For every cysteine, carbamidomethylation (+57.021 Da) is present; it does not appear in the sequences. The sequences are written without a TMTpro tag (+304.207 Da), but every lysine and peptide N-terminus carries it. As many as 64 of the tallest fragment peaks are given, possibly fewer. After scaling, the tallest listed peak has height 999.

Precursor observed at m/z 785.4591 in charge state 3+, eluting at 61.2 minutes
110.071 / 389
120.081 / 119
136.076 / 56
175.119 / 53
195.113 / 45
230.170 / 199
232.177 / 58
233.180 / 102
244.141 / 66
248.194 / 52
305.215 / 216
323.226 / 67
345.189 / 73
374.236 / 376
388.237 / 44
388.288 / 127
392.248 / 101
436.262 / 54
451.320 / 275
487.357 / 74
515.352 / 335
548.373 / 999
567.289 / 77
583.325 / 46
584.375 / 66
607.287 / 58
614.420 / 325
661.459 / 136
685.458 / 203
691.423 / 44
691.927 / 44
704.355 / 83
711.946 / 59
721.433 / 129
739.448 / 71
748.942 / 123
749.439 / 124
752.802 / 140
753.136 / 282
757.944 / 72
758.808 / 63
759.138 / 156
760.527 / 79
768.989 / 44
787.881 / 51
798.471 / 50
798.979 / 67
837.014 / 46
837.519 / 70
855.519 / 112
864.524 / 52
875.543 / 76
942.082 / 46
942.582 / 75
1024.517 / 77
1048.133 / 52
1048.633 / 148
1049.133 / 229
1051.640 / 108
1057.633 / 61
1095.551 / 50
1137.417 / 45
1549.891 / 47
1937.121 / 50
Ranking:
  S(+79.97)PLHIKDDVLPK, 0.99
PTMs: phosphorylation on S1
Calculated monoisotopic mass: 2353.3592 Da
Precursor error: -1.6 ppm
Backbone bonds with an ion: 8 of 11
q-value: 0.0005
Protein: Telomere-associated protein RIF1 (RIF1, Q5UIP0)
Residues: 1454-1465
Neutral mass: 2353.355 Da
Order not shown by the fragments: P2-L3, H4-I5, K6-D7
Fragment matches: y2 = 548.373, H immonium = 110.071, prec-H3PO4³⁺+i = 753.136, y1 = 451.320, intact tag = 305.215, prec-H3PO4³⁺ = 752.802, y3 = 661.459, b4-H3PO4 = 721.433, b8-H3PO4²⁺+i = 749.439, b8-H3PO4²⁺ = 748.942, y4 = 760.527, y5 = 875.543, y11²⁺+i = 942.582, y9²⁺+i = 837.519, b9-H3PO4²⁺+i = 798.979, b3-H3PO4 = 584.375, y7²⁺ = 711.946, b9-H3PO4²⁺ = 798.471, y9²⁺ = 837.014, y11²⁺ = 942.082, b7-H3PO4²⁺+i = 691.927, b7-H3PO4²⁺ = 691.423

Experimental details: Organism of origin: Homo sapiens. The sample: strain: HEC-50B; material: cells; time: 12 days culture; extract: phosphopeptides (Fe-NTA enrichment); mixed conditions: wild type and MAPK14 knockout, 2D monolayer and 3D spheroid; fraction: 3. Proteolytic enzyme: trypsin. Acquired on Orbitrap Exploris 480 with HCD.